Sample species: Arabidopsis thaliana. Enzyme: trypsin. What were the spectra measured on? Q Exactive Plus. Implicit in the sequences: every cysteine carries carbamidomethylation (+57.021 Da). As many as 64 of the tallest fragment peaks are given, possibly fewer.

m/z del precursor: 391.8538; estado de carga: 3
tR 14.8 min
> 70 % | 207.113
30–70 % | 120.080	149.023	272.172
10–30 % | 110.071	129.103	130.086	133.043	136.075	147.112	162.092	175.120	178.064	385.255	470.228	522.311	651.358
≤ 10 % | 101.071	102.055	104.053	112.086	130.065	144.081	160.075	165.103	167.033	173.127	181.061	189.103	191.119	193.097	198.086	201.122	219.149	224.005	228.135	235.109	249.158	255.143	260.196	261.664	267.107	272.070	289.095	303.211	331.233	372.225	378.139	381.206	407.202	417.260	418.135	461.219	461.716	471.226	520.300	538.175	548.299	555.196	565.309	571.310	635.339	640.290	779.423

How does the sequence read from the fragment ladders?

Precursor m/z = 391.8538, charge = 3+, neutral mass = 1172.540 Da.

The y ladder begins at 19.018 (water plus a proton) and is read from the C-terminus:
y1 175.120: +156.102 = R
y2 272.172: +97.052 = P
y3 385.255: +113.083 = L/I
y4 522.311: +137.056 = H
y5 651.358: +129.047 = E
y6 779.423: +128.065 = Q
Going from the last y ion to the whole peptide (MH+): 394.12 = a gap that this step does not resolve

Result: {394.12}QEHLPR, incomplete where a mass is shown. Any L could be I.

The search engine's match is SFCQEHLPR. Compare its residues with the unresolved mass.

394.12 = SFC[Carbamidomethyl] (calculated 394.131)
The peptide's calculated mass is 1172.540 Da.

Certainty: 0.99
Matched peaks: 101.07 = imm. Q | 102.06 = imm. E | 110.07 = imm. H | 112.09 = imm. R-NH3 | 120.08 = imm. F | 133.04 = imm. C(cam) | 175.12 = y1 | 207.11 = a2 | 235.11 = b2 | 255.14 = y2-NH3 | 261.66 = y4²⁺ | 267.11 = int. EH | 272.17 = y2 | 289.10 = int. CQ | 381.21 = y6-H2O²⁺ | 385.26 = y3 | 461.22 = y7-H2O²⁺ | 461.72 = y7-NH3²⁺ | 470.23 = y7²⁺ | 522.31 = y4 | 555.20 = int. CQEH | 651.36 = y5 | 779.42 = y6